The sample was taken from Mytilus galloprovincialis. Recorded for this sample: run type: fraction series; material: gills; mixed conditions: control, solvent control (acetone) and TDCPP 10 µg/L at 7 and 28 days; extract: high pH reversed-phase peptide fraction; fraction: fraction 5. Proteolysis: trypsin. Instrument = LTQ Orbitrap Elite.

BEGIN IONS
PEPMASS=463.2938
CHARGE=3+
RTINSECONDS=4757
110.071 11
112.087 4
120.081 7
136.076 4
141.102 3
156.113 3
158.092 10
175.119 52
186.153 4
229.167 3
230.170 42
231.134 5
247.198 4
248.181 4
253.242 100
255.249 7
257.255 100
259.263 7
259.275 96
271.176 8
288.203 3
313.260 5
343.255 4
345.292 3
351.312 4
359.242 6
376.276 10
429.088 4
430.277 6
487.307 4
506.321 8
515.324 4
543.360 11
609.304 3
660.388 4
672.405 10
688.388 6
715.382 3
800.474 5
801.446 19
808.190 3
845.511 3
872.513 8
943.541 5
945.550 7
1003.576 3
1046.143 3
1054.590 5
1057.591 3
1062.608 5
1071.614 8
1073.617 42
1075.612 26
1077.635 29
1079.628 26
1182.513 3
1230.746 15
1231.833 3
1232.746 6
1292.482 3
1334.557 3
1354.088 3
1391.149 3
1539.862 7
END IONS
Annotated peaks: y1 (175.12), y2 (288.20), y3 (359.24), y4 (430.28), y5 (543.36), y6 (672.41), y7 (801.45), b3 (845.51), b5^2+ (515.32), y1-17 (158.09), y2-17 (271.18), b5-18^2+ (506.32), Imm-R-17 (112.09), intact tag (230.17)
Ranking: {"(+229.16)-K(+229.16)EEIAALR": 0.80, "(+229.16)-K(+229.16)EELAALR": 0.20}
These differ only by I and L, which have the same mass.
Neutral mass: 1386.860 Da